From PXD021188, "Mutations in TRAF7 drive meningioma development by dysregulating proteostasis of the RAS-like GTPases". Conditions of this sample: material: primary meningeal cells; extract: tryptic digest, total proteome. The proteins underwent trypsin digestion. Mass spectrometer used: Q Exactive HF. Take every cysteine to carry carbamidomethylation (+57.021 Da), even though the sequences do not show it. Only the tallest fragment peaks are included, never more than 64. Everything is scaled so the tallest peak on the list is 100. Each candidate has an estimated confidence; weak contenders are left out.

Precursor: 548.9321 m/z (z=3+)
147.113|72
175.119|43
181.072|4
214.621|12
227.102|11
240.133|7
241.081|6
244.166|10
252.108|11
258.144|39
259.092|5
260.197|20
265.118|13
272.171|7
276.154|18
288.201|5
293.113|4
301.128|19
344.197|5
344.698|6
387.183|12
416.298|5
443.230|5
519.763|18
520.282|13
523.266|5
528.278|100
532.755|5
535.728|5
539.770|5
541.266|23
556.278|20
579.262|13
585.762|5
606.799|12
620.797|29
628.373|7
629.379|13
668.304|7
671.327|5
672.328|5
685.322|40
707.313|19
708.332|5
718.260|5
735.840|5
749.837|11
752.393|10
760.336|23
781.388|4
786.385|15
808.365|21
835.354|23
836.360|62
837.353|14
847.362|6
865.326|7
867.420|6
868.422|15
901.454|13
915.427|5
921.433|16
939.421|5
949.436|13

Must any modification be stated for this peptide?
None to report.

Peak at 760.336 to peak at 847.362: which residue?
The step is 87.026; serine (S) has residue mass 87.032 and matches it.

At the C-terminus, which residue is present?
Lysine, written K.

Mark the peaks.
147.113: y1; 214.621: b3^2; 258.144: y2-H2O; 276.154: y2; 387.183: y3-H2O; 443.230: b7^2; 556.278: b9^2; 620.797: b10^2; 668.304: b5-NH3; 685.322: b11^2; 735.840: y12-H2O^2; 749.837: b12^2; 760.336: y6; 781.388: b6-NH3; 847.362: y7; 868.422: b7-NH3

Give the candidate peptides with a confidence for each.
RRDEQLSPEEEEK [99%]

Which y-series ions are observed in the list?
y1, y2, y6 and y7.